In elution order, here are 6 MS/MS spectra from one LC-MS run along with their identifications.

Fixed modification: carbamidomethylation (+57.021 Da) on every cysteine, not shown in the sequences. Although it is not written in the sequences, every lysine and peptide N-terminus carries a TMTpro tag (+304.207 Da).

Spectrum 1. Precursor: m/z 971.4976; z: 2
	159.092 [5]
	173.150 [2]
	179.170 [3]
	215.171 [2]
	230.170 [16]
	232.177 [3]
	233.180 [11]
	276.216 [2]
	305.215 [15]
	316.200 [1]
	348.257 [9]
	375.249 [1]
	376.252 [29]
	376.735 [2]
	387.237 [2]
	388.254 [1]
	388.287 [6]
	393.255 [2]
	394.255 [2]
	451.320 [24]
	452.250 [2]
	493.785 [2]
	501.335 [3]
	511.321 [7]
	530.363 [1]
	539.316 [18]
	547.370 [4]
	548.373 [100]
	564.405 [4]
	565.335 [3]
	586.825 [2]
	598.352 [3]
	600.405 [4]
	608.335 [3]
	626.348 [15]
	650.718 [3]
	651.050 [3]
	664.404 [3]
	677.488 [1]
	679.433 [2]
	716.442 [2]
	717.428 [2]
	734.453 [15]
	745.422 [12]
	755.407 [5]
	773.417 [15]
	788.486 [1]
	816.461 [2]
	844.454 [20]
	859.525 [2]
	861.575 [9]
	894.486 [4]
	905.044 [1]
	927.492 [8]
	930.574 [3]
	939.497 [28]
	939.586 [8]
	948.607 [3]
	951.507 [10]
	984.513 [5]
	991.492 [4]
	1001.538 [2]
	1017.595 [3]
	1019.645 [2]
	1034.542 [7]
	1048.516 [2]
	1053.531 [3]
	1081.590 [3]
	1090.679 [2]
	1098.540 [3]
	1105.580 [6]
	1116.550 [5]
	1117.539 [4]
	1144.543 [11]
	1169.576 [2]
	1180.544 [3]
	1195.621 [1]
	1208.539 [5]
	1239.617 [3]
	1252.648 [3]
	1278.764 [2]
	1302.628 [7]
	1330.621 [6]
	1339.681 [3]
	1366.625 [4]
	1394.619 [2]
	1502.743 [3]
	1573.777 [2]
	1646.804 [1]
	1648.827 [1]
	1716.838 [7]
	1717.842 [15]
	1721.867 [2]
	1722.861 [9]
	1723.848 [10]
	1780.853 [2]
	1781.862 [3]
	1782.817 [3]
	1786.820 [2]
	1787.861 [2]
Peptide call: AYSFAM[Oxidation]GCWPK
Certainty: secure, 99%
Mods: oxidation on M6
Molecular formula: C77[13C]14H134N16[15N]4O22S2
Calculated monoisotopic mass: 1940.9774 Da
Explained intensity: 66%
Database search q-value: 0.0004
Measured neutral mass: 1940.981 Da
Peaks accounted for: immonium W at 159.092; whole tag at 305.215; a1 at 348.257; b1 at 376.252; y1 at 451.320; a2 at 511.321; y2-18 at 530.363; b2 at 539.316; y2 at 548.373; a3 at 598.352; b3-18 at 608.335; b3 at 626.348; y3-18 at 716.442; y3-17 at 717.428; y3 at 734.453; a4 at 745.422; b4-18 at 755.407; b4 at 773.417; a5 at 816.461; b5 at 844.454; y4 at 894.486; b6-64 at 927.492; precursor-64^2 at 939.497; y5 at 951.507; b7-64 at 984.513; b6 at 991.492; y6-64 at 1034.542; b7 at 1048.516; y6 at 1098.540; y7-64 at 1105.580; b8-64 at 1144.543; y7 at 1169.576; a8 at 1180.544; b8 at 1208.539; y8-64 at 1252.648; b9-64 at 1330.621; y9-64 at 1339.681; a9 at 1366.625; b9 at 1394.619; y10-64 at 1502.743

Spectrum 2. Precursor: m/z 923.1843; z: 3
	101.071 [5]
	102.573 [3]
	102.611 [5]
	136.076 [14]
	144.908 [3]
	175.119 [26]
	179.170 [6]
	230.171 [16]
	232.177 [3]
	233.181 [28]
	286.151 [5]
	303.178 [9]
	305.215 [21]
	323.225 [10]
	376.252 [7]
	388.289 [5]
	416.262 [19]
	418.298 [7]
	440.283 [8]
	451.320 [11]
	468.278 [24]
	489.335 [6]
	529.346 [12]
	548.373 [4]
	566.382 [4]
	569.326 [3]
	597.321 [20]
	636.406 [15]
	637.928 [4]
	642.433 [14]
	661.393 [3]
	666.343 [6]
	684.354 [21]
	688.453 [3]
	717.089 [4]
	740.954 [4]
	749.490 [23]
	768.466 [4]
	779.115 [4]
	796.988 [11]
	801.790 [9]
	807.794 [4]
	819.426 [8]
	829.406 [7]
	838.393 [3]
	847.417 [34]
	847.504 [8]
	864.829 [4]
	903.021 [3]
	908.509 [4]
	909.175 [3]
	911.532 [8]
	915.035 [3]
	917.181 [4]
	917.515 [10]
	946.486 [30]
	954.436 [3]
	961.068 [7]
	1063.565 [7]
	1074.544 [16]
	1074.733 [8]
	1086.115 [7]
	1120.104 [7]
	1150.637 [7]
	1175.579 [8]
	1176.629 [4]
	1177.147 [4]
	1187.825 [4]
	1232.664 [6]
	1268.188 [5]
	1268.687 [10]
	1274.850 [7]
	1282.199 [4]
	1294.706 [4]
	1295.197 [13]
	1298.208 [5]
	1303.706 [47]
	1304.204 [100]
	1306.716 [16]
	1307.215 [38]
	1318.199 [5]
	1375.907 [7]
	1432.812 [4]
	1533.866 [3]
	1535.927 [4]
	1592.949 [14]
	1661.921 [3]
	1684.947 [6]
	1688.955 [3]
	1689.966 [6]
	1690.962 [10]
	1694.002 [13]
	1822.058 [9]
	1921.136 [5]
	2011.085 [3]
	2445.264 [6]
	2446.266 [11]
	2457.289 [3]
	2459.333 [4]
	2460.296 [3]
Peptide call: YESYVQTGCTSLKLILQR
Certainty: secure, 99%
Mods: only the fixed ones
Molecular formula: C111[13C]14H205N27[15N]4O36S
Calculated monoisotopic mass: 2766.5235 Da
Explained intensity: 45%
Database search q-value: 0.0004
Measured neutral mass: 2766.531 Da
Peaks accounted for: immonium Q at 101.071; immonium Y at 136.076; y1 at 175.119; y2-17 at 286.151; y2 at 303.178; whole tag at 305.215; y3 at 416.262; a1 at 440.283; b1 at 468.278; y4 at 529.346; a2 at 569.326; b2 at 597.321; y8^2 at 637.928; y5 at 642.433; b3-18 at 666.343; b3 at 684.354; y9^2 at 688.453; y10^2 at 768.466; a4 at 819.426; b4-18 at 829.406; b4 at 847.417; y12^2 at 847.504; y13-17^2 at 903.021; y13^2 at 911.532; precursor-18^3 at 917.181; precursor-17^3 at 917.515; b5 at 946.486; y14^2 at 961.068; b13^2 at 1063.565; b6 at 1074.544; y6 at 1074.733; y16^2 at 1086.115; b14^2 at 1120.104; y17^2 at 1150.637; y7 at 1187.825; y8 at 1274.850; y9 at 1375.907; y10 at 1535.927; y11 at 1592.949; y12 at 1694.002; y13 at 1822.058; y14 at 1921.136

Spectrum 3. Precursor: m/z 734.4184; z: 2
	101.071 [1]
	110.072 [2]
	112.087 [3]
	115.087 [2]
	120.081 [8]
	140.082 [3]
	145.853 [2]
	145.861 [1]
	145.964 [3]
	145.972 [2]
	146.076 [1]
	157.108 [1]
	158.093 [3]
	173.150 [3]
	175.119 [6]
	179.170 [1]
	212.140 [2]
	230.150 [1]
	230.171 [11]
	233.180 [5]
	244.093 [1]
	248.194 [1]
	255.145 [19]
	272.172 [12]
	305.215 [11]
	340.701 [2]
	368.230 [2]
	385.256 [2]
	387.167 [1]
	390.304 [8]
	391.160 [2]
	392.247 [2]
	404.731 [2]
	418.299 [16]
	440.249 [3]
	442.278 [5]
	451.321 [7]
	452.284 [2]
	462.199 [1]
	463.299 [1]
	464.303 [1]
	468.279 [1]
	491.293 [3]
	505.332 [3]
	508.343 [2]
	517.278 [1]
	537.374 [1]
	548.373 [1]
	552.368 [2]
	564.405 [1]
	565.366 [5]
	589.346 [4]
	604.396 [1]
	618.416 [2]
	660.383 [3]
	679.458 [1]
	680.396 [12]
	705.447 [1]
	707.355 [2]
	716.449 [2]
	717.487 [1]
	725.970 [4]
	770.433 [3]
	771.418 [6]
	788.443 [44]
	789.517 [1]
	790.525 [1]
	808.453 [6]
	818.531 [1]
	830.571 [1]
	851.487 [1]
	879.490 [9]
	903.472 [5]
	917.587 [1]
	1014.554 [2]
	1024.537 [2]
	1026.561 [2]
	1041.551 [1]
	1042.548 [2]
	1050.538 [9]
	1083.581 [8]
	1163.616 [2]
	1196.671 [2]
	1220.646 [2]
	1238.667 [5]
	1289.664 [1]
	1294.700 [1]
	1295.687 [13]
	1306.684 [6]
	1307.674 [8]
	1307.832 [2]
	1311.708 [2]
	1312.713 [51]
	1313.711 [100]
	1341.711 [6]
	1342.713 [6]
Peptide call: LFDQAFGLPR
Certainty: secure, 99%
Mods: only the fixed ones
Molecular formula: C63[13C]7H107N15[15N]2O17
Calculated monoisotopic mass: 1466.8206 Da
Explained intensity: 41%
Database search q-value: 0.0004
Measured neutral mass: 1466.822 Da
Peaks accounted for: immonium Q at 101.071; immonium R-17 at 112.087; immonium F at 120.081; y1-18 at 157.108; y1-17 at 158.093; y1 at 175.119; y2-17 at 255.145; y2 at 272.172; whole tag at 305.215; y3-17 at 368.230; y3 at 385.256; a1 at 390.304; internal FDQ at 391.160; b1 at 418.299; y4 at 442.278; internal FDQA at 462.199; a2 at 537.374; b2 at 565.366; y5 at 589.346; y6 at 660.383; b3 at 680.396; y7-17 at 771.418; y7 at 788.443; b4 at 808.453; b5 at 879.490; y8 at 903.472; b6 at 1026.561; y9 at 1050.538; b7 at 1083.581; b8 at 1196.671

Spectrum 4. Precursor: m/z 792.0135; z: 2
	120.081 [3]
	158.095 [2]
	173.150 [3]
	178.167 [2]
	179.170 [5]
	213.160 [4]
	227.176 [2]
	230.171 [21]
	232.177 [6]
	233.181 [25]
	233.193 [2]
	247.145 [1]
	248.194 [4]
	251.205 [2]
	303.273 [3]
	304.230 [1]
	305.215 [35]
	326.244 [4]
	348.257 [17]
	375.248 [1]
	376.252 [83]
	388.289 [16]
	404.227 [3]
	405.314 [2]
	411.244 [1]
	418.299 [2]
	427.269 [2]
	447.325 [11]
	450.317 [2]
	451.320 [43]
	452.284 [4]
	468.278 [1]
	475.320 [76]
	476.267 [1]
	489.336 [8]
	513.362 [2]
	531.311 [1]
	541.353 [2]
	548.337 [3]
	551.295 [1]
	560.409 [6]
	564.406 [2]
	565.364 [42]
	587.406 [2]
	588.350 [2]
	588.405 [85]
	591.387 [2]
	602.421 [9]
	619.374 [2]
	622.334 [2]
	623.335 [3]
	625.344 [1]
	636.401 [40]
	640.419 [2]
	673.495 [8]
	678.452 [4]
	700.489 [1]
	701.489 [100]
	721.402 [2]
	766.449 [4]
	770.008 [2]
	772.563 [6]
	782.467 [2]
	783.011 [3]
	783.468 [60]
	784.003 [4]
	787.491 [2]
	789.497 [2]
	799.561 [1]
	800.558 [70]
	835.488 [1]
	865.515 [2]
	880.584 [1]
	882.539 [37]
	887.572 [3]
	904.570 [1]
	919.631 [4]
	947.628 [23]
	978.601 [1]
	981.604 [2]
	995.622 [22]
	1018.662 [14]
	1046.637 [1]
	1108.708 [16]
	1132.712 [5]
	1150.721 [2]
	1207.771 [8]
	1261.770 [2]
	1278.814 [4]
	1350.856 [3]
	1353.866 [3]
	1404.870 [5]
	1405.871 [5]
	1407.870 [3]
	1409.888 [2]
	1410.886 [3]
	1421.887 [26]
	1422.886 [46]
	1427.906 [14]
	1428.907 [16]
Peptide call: AILVVFANK
Certainty: secure, 99%
Mods: only the fixed ones
Molecular formula: C63[13C]14H129N13[15N]4O17
Calculated monoisotopic mass: 1582.0103 Da
Explained intensity: 56%
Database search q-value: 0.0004
Measured neutral mass: 1582.012 Da
Peaks accounted for: immonium F at 120.081; internal LV at 213.160; internal IL at 227.176; internal VF at 247.145; whole tag at 305.215; internal ILV at 326.244; a1 at 348.257; b1 at 376.252; y1 at 451.320; b2 at 489.336; y2-17 at 548.337; y2 at 565.364; b3 at 602.421; y3-17 at 619.374; y3 at 636.401; a4 at 673.495; b4 at 701.489; y4-17 at 766.449; a5 at 772.563; precursor-18^2 at 783.011; y4 at 783.468; b5 at 800.558; y5-17 at 865.515; y5 at 882.539; a6 at 919.631; b6 at 947.628; y6 at 981.604; b7 at 1018.662; b8 at 1132.712; y8 at 1207.771

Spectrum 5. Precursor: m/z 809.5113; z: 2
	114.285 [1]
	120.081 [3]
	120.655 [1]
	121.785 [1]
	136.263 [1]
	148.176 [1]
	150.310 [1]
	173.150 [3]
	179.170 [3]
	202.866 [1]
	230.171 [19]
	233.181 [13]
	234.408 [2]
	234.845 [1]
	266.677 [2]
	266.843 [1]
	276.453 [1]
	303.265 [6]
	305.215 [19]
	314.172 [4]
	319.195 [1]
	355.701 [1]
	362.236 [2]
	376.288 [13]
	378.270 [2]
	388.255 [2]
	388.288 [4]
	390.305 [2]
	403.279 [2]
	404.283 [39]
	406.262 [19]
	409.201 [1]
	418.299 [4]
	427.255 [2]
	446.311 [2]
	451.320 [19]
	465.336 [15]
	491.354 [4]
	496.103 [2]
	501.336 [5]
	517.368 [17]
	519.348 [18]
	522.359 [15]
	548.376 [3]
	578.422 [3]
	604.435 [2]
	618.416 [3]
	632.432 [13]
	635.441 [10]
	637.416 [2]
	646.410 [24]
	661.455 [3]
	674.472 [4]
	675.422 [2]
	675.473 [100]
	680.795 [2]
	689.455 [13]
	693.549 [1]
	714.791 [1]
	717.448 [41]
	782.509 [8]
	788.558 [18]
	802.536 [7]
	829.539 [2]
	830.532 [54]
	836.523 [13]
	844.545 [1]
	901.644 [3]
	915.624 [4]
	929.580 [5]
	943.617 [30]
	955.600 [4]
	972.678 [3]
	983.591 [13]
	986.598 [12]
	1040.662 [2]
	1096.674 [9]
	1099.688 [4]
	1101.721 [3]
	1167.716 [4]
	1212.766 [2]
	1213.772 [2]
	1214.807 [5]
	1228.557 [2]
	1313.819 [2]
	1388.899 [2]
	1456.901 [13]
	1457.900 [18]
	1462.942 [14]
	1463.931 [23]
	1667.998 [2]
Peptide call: TLLGFFLAK
Certainty: probable, 90%
Mods: only the fixed ones
Molecular formula: C67[13C]14H130N12[15N]4O17
Calculated monoisotopic mass: 1617.0151 Da
Explained intensity: 28%
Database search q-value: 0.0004
Measured neutral mass: 1617.008 Da
Peaks accounted for: immonium F at 120.081; whole tag at 305.215; a1 at 378.270; b1 at 406.262; y1 at 451.320; a2 at 491.354; b2-18 at 501.336; b2 at 519.348; y2 at 522.359; a3 at 604.435; y3-17 at 618.416; b3 at 632.432; y3 at 635.441; a4 at 661.455; b4 at 689.455; y4 at 782.509; b5 at 836.523; y5 at 929.580; a6 at 955.600; b6 at 983.591; y6 at 986.598; b7 at 1096.674; y7 at 1099.688; b8 at 1167.716; y8 at 1212.766; y8 isotope at 1213.772

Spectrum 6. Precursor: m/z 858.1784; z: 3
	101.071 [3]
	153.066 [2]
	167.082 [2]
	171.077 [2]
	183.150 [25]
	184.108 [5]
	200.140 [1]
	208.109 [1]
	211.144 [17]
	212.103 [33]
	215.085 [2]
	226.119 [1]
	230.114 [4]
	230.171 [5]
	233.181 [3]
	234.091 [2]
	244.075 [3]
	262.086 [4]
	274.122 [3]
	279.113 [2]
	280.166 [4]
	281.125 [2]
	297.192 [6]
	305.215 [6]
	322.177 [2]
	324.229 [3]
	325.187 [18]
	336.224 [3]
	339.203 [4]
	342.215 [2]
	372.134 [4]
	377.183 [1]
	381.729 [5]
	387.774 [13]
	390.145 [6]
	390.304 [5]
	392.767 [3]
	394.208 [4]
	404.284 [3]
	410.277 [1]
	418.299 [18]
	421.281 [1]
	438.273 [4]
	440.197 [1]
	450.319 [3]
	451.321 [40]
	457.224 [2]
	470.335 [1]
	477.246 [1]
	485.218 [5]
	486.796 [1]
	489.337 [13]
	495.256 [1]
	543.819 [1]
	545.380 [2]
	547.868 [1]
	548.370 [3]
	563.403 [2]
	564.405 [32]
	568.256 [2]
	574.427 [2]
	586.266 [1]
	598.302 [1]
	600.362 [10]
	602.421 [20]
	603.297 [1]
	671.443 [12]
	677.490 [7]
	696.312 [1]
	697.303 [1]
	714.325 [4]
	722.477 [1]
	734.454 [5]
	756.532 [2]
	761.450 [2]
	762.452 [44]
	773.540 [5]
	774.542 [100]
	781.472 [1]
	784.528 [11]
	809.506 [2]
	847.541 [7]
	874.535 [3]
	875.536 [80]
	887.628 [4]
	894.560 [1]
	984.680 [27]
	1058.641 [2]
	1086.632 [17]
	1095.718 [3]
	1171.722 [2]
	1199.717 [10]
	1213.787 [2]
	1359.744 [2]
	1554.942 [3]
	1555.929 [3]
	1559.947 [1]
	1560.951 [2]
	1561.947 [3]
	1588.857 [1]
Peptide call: IALCLPNICTQPIPLLK
Certainty: secure, 99%
Mods: only the fixed ones
Molecular formula: C105[13C]14H204N24[15N]4O29S2
Calculated monoisotopic mass: 2571.5142 Da
Explained intensity: 81%
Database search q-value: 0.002
Measured neutral mass: 2571.513 Da
Peaks accounted for: immonium Q at 101.071; internal LP-28 at 183.150; internal PN-28 at 184.108; internal LP at 211.144; internal PN at 212.103; internal QP at 226.119; internal TQ at 230.114; internal CT-28 at 234.091; internal CT-18 at 244.075; internal CT at 262.086; internal LC at 274.122; whole tag at 305.215; internal IPL at 324.229; internal LPN at 325.187; internal QPI at 339.203; internal CTQ-18 at 372.134; y4^2 at 387.774; internal CTQ at 390.145; a1 at 390.304; b1 at 418.299; internal PIPL at 421.281; internal LPNI at 438.273; y1 at 451.321; internal CLPN at 485.218; b2 at 489.337; y2 at 564.405; a3 at 574.427; internal PNICT at 586.266; b3 at 602.421; y3 at 677.490; internal PNICTQ at 714.325; a4 at 734.454; y4-18 at 756.532; b4 at 762.452; y4 at 774.542; a5 at 847.541; b5 at 875.536; y5 at 887.628; y6 at 984.680; a7 at 1058.641; b7 at 1086.632; y7-17 at 1095.718; a8 at 1171.722; b8 at 1199.717; y8 at 1213.787; b9 at 1359.744; b11 at 1588.857

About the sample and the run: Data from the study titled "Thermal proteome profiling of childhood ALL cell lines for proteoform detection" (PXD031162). Organism of origin: Homo sapiens. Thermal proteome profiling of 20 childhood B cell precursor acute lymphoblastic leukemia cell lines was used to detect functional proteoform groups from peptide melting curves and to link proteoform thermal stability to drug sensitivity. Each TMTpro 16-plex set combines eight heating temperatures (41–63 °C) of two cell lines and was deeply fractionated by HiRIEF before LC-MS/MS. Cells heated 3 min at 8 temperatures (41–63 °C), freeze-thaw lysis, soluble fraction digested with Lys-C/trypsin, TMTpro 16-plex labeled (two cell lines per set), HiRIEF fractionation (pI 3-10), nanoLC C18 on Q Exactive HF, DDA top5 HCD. Sample details: material: cells; health: childhood B cell precursor acute lymphoblastic leukemia; extract: soluble protein after heat treatment; fraction: 56. Protein digestion was performed with trypsin. For these measurements the instrument was Q Exactive HF and fragmentation was done by HCD.